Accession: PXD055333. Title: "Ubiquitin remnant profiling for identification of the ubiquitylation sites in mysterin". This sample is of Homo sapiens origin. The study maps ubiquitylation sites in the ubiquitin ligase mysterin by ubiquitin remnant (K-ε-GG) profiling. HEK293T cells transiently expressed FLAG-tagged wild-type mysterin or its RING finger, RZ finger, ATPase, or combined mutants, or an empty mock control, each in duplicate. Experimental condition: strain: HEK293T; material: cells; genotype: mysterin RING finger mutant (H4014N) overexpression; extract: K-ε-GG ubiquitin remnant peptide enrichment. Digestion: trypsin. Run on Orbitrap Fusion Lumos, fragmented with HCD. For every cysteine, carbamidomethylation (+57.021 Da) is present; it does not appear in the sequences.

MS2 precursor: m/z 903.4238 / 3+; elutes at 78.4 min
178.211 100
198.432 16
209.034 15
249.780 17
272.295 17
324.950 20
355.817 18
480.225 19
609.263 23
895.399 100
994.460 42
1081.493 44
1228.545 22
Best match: (pyro)-QVASLK(gg)AANAAENDFSVSQAEMSSR
Certainty: 90%
Alternative assignments: none
Modified residues: cyclisation to pyroglutamate on the N-terminus and a diglycine remnant of ubiquitin on K6; Calculated mass: 2707.2508 Da; Error: -0.4 ppm; Protein: ATP-binding cassette sub-family F member 1 (ABCF1, Q8NE71); Protein positions: 270-294; Species: Homo sapiens; Precursor neutral mass: 2707.250 Da; Residues the ladder does not order: Q1-D14, S18-A20, M22-R25
Ions assigned: 480.23 is y4; 609.26 is y5 +E; 895.40 is y8 +SQA; 994.46 is y9 +V; 1081.49 is y10 +S; 1228.55 is y11 +F